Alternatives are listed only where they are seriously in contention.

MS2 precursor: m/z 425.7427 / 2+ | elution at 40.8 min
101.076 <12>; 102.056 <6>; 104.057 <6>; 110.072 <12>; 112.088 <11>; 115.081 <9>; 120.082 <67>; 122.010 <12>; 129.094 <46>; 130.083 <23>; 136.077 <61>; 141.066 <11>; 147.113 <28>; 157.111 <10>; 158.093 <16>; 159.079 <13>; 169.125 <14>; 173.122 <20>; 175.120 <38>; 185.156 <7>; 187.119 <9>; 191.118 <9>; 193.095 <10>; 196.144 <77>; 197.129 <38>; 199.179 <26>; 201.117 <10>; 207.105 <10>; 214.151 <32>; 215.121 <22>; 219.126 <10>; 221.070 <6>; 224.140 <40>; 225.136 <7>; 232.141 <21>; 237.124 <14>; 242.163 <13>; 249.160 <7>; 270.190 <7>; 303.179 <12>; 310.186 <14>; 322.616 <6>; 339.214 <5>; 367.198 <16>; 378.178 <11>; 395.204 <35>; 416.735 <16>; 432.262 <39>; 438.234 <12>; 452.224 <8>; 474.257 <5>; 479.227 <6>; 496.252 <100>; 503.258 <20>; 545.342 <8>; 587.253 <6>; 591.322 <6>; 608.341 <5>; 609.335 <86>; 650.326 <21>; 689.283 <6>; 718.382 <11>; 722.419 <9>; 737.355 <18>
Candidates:
1. QLITYGR, probability 50%
2. QLLTYGR, probability 50%
These differ only by I and L, which have the same mass.
Labelled peaks under the best match: 112.088 -> imm R-NH3, 136.077 -> imm Y, 158.093 -> y1-NH3, 175.120 -> y1, 224.140 -> b2-H2O, 232.141 -> y2, 378.178 -> y3-NH3, 395.204 -> y3, 416.735 -> parent-H2O²⁺, 479.227 -> y4-NH3, 496.252 -> y4, 591.322 -> y5-H2O, 609.335 -> y5, 722.419 -> y6

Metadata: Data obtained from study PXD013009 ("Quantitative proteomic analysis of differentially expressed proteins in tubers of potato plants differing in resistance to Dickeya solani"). Organism: Solanum tuberosum. Experimental condition: material: tuber tissue. enzyme=trypsin. MS/MS acquired on Q Exactive.